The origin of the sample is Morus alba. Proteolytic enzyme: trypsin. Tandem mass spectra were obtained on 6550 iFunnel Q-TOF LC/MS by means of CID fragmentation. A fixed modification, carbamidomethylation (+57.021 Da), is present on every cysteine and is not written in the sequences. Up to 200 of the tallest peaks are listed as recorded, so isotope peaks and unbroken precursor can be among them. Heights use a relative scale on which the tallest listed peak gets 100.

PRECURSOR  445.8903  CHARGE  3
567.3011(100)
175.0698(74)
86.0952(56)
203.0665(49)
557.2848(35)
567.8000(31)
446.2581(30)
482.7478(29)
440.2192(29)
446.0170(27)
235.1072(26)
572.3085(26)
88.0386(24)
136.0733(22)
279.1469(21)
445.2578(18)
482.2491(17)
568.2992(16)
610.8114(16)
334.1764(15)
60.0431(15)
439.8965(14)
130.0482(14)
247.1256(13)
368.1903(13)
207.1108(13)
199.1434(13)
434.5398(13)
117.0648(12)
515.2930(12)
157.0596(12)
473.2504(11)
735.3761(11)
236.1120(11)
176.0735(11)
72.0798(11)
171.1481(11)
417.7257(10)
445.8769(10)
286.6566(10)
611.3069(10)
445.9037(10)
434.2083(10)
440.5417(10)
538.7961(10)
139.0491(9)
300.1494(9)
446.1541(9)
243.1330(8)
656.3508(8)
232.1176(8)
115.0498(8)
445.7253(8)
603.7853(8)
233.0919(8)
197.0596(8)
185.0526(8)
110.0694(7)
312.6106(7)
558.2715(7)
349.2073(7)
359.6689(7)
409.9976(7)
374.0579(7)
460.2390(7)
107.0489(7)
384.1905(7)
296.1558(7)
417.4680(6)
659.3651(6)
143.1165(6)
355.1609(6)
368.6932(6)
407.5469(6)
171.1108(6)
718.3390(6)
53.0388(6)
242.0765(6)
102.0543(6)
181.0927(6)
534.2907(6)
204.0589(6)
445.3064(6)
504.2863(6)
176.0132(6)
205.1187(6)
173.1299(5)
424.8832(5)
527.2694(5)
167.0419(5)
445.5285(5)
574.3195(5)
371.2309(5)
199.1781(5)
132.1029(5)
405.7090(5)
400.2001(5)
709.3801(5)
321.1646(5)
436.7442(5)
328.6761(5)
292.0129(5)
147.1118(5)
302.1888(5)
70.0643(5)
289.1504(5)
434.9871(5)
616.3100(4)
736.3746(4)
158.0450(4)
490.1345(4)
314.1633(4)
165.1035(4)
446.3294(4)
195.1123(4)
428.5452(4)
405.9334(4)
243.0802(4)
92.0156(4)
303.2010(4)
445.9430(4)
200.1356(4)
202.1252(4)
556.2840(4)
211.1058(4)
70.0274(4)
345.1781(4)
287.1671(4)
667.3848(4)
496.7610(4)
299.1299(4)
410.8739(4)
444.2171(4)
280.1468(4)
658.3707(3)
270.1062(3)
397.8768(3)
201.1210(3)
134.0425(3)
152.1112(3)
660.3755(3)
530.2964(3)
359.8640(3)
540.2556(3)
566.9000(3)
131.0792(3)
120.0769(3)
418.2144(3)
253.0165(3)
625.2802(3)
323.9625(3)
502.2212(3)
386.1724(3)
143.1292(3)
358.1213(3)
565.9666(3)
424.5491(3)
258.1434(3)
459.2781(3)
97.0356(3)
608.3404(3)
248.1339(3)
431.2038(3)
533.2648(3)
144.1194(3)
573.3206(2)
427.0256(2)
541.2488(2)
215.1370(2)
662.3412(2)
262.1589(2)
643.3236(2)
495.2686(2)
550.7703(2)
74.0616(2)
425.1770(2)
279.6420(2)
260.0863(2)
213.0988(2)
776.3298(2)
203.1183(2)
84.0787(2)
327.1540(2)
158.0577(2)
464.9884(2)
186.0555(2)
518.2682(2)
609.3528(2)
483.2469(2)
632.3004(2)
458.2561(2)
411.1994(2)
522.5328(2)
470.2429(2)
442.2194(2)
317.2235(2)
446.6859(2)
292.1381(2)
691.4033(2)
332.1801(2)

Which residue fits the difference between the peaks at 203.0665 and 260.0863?
Subtraction gives 57.0198, which matches the residue mass of glycine (G) (57.0215).

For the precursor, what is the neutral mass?
Applying (m/z − 1.00728) × 3 yields 1334.649 Da.

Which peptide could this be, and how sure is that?
DSGLEVYGPDRK
Assignment confidence: 99%

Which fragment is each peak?
60.04 immonium S; 70.06 immonium P; 72.08 immonium V; 86.10 immonium L/I; 88.04 a1; 102.05 immonium E; 136.07 immonium Y; 143.12 internal-GL-CO; 147.11 y1; 152.11 y2(2+); 171.11 internal-GL; 175.07 a2; 176.07 a2 iso1; 185.05 b2-H2O; 186.06 b2-H2O iso1; 203.07 b2; 215.14 internal-LE-CO; 242.08 b3-H2O; 243.13 internal-LE; 258.14 internal-SGL; 260.09 b3; 270.11 internal-GPD; 286.66 y5(2+); 355.16 b4-H2O; 368.19 y6(2+); 368.69 y6(2+) iso1; 407.55 y11(3+); 417.73 y7(2+); 440.22 precursor-NH3(3+); 473.25 y8-H2O(2+); 482.25 y8(2+); 502.22 b5; 515.29 y4; 538.80 y9(2+); 567.30 y10(2+); 567.80 y10(2+) iso1; 568.30 y10(2+) iso2; 572.31 y5; 610.81 y11(2+); 718.34 y6-NH3; 735.38 y6; 736.37 y6 iso1